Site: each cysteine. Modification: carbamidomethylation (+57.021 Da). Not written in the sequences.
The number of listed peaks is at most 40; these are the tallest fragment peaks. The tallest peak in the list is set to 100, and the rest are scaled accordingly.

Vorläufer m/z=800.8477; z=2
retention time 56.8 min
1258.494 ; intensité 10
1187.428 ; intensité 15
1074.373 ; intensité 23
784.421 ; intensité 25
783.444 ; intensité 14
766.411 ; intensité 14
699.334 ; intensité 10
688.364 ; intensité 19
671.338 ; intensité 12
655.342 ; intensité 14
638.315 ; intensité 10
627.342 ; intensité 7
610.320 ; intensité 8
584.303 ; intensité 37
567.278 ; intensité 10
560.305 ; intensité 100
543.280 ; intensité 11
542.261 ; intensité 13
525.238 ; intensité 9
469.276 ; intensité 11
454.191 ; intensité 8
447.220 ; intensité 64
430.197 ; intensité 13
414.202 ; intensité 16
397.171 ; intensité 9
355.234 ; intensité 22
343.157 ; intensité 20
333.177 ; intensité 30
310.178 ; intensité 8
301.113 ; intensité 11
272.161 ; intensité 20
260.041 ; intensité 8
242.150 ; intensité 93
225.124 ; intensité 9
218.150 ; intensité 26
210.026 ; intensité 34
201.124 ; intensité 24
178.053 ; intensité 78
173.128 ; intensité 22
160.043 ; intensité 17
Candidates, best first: {"SLAAAIDDDCSGDYK": 0.90}
Modified residues: only the fixed ones; Monoisotopic mass: 1599.6723 Da; Matched intensity: 12%; Bond coverage: 5 of 14; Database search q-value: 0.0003; Protein match: Annexin (LOC112459048, A0A6J1QDB3); Protein positions: 301-315
Annotated peaks: b2 = 201.12, y9 = 1074.37, a2 = 173.13, b3 = 272.16, y11 = 1258.49, y2 = 310.18

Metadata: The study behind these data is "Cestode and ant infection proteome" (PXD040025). The sample was sourced from Temnothorax nylanderi. The enzyme used for digestion was trypsin. Which instrument and fragmentation? Q Exactive HF and HCD.